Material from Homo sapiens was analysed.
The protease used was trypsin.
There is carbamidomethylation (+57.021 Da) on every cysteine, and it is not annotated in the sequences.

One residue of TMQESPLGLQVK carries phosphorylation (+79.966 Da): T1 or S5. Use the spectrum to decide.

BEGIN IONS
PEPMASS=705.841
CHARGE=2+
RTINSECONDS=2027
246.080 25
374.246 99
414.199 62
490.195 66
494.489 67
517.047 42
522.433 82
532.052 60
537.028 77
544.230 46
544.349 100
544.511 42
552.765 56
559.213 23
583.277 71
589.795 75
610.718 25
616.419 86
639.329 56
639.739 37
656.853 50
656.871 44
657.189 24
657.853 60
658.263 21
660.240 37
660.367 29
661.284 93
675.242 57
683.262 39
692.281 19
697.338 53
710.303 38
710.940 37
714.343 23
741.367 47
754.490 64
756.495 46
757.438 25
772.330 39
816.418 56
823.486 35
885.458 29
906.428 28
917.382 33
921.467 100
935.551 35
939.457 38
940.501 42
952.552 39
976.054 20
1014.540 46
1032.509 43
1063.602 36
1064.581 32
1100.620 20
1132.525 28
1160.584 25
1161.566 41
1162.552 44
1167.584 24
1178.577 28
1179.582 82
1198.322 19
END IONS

b4 at 490.195, y10^2 at 589.795 and y8 at 921.467 will fit S5 but will not fit T1. Answer: S5 (TMQES[Phospho]PLGLQVK).

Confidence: 99%
Explained peaks: 374.246 (y3); 490.195 (b4); 544.349 (y5); 559.213 (b5-98); 589.795 (y10^2); 656.853 (precursor-98^2); 657.189 (b5); 697.338 (precursor-17^2); 754.490 (y7); 921.467 (y8); 939.457 (b9-98); 952.552 (y9-98); 1032.509 (y9-18); 1160.584 (y10-18); 1161.566 (y10-17); 1178.577 (y10)